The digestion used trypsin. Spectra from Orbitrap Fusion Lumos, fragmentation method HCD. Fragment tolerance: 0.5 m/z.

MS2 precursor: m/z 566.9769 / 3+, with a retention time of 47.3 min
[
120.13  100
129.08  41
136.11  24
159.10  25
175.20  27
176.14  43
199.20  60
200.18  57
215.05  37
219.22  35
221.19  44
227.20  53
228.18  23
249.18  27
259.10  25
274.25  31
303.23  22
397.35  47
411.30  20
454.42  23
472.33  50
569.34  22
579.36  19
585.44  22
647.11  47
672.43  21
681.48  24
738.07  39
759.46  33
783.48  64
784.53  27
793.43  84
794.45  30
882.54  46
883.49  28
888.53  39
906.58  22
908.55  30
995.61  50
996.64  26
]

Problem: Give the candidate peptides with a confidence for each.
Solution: FTGTPTVLVTLEHQR [secure, 99%]

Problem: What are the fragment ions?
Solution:
  120.13 imm(F)
  175.20 y1
  221.19 a2
  249.18 b2
  303.23 y2
  569.34 y4
  647.11 y11^2
  783.48 y6
  784.53 y6 iso1
  882.54 y7
  883.49 y7 iso1
  995.61 y8
  996.64 y8 iso1